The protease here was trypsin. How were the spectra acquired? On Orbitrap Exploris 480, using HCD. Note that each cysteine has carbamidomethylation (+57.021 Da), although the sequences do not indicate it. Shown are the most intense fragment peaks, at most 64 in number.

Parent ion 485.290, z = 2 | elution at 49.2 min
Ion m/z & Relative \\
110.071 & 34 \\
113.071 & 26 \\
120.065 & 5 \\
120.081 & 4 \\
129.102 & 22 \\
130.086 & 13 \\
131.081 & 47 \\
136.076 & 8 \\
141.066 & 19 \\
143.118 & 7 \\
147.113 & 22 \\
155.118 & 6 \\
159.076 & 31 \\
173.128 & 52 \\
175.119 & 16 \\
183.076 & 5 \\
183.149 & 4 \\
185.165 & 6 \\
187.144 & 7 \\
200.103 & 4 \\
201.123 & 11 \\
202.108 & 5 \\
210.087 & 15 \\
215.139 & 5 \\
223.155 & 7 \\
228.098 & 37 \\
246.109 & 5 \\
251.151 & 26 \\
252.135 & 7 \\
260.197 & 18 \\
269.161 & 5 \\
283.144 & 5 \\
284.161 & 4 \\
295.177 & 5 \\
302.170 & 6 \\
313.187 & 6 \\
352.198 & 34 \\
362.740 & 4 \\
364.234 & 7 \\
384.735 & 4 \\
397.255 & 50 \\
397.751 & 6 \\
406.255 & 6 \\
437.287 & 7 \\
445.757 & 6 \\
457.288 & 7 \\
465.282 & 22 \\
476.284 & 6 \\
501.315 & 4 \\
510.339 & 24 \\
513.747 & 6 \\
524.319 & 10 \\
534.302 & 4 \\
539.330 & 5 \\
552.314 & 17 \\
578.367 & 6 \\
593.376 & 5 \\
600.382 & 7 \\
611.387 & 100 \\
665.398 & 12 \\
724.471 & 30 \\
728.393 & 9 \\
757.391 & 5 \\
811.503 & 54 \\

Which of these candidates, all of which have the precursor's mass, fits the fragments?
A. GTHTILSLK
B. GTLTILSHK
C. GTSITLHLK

It is C, GTSITLHLK. b and y ion matches: 5 for A, 4 for B and 11 for C.

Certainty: 99%
What each peak is: immonium H 110.071; y1-H2O 129.102; y1-NH3 130.086; a2 131.081; b2-H2O 141.066; y1 147.113; b2 159.076; SI-CO internal 173.128; IT-CO internal 187.144; SI internal 201.123; IT internal 215.139; LH-CO internal 223.155; b3-H2O 228.098; b3 246.109; LH internal 251.151; y2 260.197; TSI-H2O internal 284.161; TSI internal 302.170; TLH internal 352.198; y6++ 362.740; LHL internal 364.234; y3 397.255; y7++ 406.255; ITLH internal 465.282; precursor-H2O++ 476.284; y4 510.339; y5-H2O 593.376; y5 611.387; y6 724.471; y7 811.503